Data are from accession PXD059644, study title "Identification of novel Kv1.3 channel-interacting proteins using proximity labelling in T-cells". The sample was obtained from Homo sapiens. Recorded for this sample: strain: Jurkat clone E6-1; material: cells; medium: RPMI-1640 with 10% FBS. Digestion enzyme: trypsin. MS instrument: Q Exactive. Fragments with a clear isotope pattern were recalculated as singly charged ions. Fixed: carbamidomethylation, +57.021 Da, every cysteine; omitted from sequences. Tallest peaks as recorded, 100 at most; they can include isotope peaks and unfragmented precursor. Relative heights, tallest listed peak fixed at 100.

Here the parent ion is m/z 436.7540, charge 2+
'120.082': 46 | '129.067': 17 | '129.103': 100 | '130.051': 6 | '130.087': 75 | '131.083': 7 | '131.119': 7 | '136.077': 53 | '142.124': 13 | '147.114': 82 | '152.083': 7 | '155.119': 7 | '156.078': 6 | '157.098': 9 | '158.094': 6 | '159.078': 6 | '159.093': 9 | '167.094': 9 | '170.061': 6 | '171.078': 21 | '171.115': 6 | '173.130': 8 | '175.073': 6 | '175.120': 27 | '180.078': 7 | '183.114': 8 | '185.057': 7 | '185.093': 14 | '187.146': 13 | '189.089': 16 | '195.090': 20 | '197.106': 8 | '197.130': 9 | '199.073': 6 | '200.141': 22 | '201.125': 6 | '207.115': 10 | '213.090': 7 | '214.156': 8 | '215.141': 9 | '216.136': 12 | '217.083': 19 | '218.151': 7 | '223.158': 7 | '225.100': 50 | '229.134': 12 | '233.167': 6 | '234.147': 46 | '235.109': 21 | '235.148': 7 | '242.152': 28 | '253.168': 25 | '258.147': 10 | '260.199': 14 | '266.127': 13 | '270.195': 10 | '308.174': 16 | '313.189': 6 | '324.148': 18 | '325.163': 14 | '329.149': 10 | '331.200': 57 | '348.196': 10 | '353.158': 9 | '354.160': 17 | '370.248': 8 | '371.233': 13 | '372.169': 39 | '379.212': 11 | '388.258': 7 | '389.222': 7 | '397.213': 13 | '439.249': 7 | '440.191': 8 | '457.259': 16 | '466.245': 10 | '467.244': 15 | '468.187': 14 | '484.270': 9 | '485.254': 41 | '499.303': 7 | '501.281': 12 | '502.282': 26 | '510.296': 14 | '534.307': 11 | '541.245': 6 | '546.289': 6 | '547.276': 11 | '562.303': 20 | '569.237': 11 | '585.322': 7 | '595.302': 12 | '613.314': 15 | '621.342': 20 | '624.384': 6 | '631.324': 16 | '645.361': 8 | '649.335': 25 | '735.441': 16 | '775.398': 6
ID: HSFIQIK, 99%
PTMs: none; Theoretical neutral mass: 871.4916 Da; Share of listed intensity explained: 37%; From protein: Gamma-interferon-inducible protein 16 (IFI16, Q16666); Protein positions: 383-389; Protein's organism: Homo sapiens; Specificity: one end was not made by the enzyme
Fragment matches:
147.114	y1
260.199	y2
388.258	y3
735.441	y6
225.100	b2
372.169	b3
485.254	b4
613.314	b5
129.103	y1-H2O
130.087	y1-NH3
370.248	y3-H2O
371.233	y3-NH3
354.160	b3-H2O
467.244	b4-H2O
595.302	b5-H2O
197.106	a2
457.259	a4
585.322	a5
348.196	internal SFI
389.222	internal FIQ
120.082	imm(F)